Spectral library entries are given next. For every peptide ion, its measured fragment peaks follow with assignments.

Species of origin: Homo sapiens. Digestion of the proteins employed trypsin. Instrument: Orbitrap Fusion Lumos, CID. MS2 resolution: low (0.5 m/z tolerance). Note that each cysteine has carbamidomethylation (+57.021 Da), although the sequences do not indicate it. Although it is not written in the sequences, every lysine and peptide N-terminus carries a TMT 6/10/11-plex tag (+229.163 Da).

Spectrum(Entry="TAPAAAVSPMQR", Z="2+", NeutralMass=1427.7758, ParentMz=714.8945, ms2={230.19: 6, 287.27: 7, 303.27: 7, 313.03: 2, 330.16: 2, 331.24: (15, "b1"), 356.20: 2, 357.05: 3, 358.18: 4, 374.27: (7, "a2"), 384.24: (5, "b2-18"), 402.23: (32, "b2"), 440.69: 3, 444.18: 2, 455.35: 2, 471.40: 2, 514.25: (11, "y4-17 or y10^2"), 531.24: (9, "y4"), 570.39: (10, "b4"), 584.31: 2, 601.27: (5, "y5-17"), 613.38: (4, "a5"), 618.26: (12, "y5"), 619.37: (2, "y5+i"), 623.56: 2, 641.41: (20, "b5"), 657.22: 2, 673.58: 2, 683.10: 4, 684.42: (5, "a6"), 689.25: 2, 692.90: 19, 693.87: 3, 694.66: 2, 697.00: 5, 697.86: 2, 699.83: 10, 700.68: 2, 702.48: 2, 706.03: (23, "precursor-18^2"), 738.90: 2, 783.29: 3, 788.47: (13, "y7"), 811.53: (19, "b7"), 859.41: (10, "y8"), 870.55: (2, "a8"), 880.47: (3, "b8-18"), 897.45: 2, 898.58: (28, "b8"), 930.53: (7, "y9"), 1009.56: (2, "y10-18"), 1027.53: (100, "y10"), 1028.56: (8, "y10+i"), 1098.63: (34, "y11"), 1099.55: (2, "y11+i"), 1126.58: (3, "b10"), 1199.66: 10, 1235.52: 3, 1236.58: 2, 1254.65: (7, "b11"), 1270.68: 8, 1271.63: 14, 1272.72: 6, 1274.72: 14})
Confidence: 99%